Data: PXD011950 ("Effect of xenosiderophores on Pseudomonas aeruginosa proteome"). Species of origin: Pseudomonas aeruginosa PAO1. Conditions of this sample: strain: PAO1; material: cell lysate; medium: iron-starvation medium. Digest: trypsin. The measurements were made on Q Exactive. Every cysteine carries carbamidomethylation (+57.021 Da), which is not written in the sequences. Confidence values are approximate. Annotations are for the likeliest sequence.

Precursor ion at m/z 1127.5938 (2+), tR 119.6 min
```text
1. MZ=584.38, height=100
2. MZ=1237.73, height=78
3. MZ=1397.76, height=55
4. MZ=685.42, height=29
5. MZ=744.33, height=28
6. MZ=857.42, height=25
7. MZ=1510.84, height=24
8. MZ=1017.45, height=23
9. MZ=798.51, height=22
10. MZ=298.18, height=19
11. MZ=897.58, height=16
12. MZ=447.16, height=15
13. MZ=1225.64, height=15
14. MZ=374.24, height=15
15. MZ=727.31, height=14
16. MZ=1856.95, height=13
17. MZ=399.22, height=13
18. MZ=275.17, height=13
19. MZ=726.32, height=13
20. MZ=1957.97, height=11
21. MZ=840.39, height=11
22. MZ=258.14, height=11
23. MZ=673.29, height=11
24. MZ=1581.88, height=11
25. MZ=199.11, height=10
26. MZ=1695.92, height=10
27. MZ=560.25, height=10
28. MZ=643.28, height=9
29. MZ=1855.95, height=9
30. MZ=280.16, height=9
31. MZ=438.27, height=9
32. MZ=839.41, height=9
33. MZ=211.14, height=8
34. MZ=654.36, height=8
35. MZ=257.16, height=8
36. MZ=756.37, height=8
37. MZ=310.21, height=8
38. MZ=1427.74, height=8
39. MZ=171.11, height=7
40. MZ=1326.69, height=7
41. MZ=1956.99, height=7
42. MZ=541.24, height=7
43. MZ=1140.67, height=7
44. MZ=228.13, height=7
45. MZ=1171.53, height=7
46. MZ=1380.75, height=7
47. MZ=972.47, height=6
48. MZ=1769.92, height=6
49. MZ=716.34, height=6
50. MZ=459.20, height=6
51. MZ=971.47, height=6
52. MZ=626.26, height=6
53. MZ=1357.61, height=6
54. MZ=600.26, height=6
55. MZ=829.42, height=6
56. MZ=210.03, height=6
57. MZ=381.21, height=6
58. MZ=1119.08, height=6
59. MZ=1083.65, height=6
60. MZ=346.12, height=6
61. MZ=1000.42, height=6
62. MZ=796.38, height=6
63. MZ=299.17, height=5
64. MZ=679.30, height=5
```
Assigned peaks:
275.17: y2
374.24: y3
584.38: y5
685.42: y6
798.51: y7
897.58: y8
1083.65: y9
1140.67: y10
1237.73: y11
1397.76: y12
1510.84: y13
1581.88: y14
1695.92: y15
1855.95: y16
1956.99: y17
199.11: b2
298.18: b3
399.22: b4
673.29: b6
744.33: b7
857.42: b8
1017.45: b9
1357.61: b12
257.16: y2-H2O
258.14: y2-NH3
280.16: b3-H2O
381.21: b4-H2O
541.24: b5-H2O
726.32: b7-H2O
727.31: b7-NH3
839.41: b8-H2O
840.39: b8-NH3
1000.42: b9-NH3
171.11: a2
716.34: a7
829.42: a8
1119.08: parent-NH3++
211.14: int(PL)
228.13: int(VQ)
299.17: int(NAI)
310.21: int(PLV)
346.12: int(CNA)
438.27: int(PLVQ)
447.16: int(TCNA)
459.20: int(CNAI)
654.36: int(PGWVLT)
1856.95: y16 13C
Likeliest peptide: TPVTCNAICPGWVLTPLVQK
Probability correct: 0.99
Not ruled out: none
Modifications: only the fixed ones; Monoisotopic mass: 2253.1650 Da; Bonds covered: 16 of 19; Protein match: 3-hydroxybutyrate dehydrogenase (bdhA, Q9I2A6); Measured neutral mass: 2253.173 Da; Stretches of unproven order: T1-P2, P16-L17, Q19-K20